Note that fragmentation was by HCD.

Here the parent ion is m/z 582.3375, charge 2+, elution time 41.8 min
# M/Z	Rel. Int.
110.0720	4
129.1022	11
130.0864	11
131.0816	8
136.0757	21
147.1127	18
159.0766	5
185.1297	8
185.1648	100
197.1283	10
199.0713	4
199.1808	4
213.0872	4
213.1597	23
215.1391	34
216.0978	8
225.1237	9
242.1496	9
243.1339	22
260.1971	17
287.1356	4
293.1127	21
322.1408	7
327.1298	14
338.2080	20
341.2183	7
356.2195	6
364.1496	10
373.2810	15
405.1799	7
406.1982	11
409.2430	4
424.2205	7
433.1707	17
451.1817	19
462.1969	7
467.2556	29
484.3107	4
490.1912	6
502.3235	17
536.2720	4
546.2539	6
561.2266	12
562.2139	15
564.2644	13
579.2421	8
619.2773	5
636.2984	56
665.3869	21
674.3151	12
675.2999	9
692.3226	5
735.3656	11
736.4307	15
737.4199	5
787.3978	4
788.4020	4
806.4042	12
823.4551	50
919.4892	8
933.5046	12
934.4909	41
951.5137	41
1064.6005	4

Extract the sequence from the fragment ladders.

The neutral mass of the precursor (m/z 582.3375, 2+) is 1162.660 Da.

Series: y; read from: C-terminus; start: water plus a proton (19.018):
y1 147.1127: +128.0949 = K
y2 260.1971: +113.0844 = L/I
y3 373.2810: +113.0839 = L/I
y4 502.3235: +129.0425 = E
y5 665.3869: +163.0634 = Y
y6 736.4307: +71.0438 = A
y7 823.4551: +87.0244 = S
y8 951.5137: +128.0586 = Q
y9 1064.6005: +113.0868 = L/I
Beyond the last y ion, up to the whole peptide (MH+): 99.07 = V

b ladder, read from the N-terminal end, beginning with a proton (1.007):
b2 213.1597: +212.1524 = a gap (could be L/I + V, in either order)
b3 341.2183: +128.0586 = Q

The spectrum matches VIQSAYEIIK, whose calculated mass is 1162.660 Da. Caveat: nothing in these steps tells L from I.

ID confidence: confident, 99%
Matched peaks: 129.1022: y1-H2O, 130.0864: y1-NH3, 131.0816: int. SA-CO, 136.0757: Imm-Y, 147.1127: y1, 159.0766: int. SA, 185.1648: a2, 213.1597: b2, 215.1391: int. EI-CO, 216.0978: int. QS, 225.1237: int. EI-H2O, 242.1496: int. IQ, 243.1339: int. EI, 260.1971: y2, 287.1356: int. QSA, 293.1127: int. YE, 322.1408: int. SAY, 338.2080: int. EII-H2O, 341.2183: b3, 356.2195: int. EII, 364.1496: int. AYE, 373.2810: y3, 406.1982: int. YEI, 451.1817: int. SAYE, 467.2556: y8-H2O^2, 484.3107: y4-H2O, 502.3235: y4, 665.3869: y5, 736.4307: y6, 823.4551: y7, 933.5046: y8-H2O, 934.4909: y8-NH3, 951.5137: y8, 1064.6005: y9